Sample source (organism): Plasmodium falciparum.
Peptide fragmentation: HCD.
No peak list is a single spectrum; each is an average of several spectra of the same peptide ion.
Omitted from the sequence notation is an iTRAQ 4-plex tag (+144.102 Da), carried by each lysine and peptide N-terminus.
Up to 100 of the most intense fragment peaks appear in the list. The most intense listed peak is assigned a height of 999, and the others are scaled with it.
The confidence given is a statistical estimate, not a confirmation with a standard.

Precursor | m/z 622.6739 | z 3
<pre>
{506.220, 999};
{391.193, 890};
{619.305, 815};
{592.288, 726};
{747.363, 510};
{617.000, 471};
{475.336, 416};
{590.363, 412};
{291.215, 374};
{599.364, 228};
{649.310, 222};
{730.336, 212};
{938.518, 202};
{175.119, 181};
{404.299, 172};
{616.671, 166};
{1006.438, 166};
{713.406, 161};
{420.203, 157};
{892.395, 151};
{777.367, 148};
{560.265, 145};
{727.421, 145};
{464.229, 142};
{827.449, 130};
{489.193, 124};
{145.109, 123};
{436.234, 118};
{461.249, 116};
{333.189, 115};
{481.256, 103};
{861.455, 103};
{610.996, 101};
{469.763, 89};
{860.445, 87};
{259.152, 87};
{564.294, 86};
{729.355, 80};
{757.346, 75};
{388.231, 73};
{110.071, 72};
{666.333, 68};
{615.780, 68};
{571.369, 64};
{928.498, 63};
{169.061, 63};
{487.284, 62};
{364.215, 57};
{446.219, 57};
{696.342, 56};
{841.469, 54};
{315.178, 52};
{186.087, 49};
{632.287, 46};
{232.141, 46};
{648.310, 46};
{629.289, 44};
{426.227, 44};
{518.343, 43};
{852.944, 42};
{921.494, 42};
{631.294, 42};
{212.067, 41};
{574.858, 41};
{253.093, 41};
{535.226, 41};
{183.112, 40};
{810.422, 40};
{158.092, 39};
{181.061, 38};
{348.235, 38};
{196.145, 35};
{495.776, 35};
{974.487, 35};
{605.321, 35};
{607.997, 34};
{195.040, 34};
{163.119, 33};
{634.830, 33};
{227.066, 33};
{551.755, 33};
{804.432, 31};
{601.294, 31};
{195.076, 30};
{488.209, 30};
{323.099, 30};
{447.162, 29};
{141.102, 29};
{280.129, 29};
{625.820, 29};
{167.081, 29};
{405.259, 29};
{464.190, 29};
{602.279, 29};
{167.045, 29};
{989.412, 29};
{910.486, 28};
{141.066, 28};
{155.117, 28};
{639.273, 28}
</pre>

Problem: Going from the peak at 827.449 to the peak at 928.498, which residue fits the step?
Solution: Gap of 101.049 observed, consistent with residue mass 101.048 for threonine (T).

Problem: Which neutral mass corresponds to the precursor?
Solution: The value is 1865.000 Da, the product of (m/z − 1.00728) and 3.

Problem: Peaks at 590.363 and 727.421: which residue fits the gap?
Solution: Gap 137.058: histidine (H), residue mass 137.059.

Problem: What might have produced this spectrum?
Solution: NINLNNTPNHDAIK (very strong)

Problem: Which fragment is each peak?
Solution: 291.215 (y1), 404.299 (y2), 475.336 (y3), 590.363 (y4), 727.421 (y5), 364.215 (y5++), 841.469 (y6), 938.518 (y7), 469.763 (y7++), 804.432 (y13++), 259.152 (b1), 599.364 (b4), 713.406 (b5), 827.449 (b6), 928.498 (b7), 696.342 (b11++), 921.494 (y7-NH3), 461.249 (y7-NH3++), 625.820 (y10-NH3++), 810.422 (b6-NH3), 910.486 (b7-H2O), 571.369 (a4), 616.671 (p-H2O+++), 617.000 (p-NH3+++), 464.190 (internal-PNHD), 535.226 (internal-PNHDA), 648.310 (internal-PNHDAI), 110.071 (immonium H), 145.109 (cleaved tag)

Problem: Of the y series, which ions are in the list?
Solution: y1, y2, y3, y4, y5, y6, y7 and y13.

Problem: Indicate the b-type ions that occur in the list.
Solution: b1, b4, b5, b6, b7 and b11.

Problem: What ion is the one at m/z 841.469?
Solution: The peak at m/z 841.469 is y6: the last 6 residues (NHDAIK), charge 1+.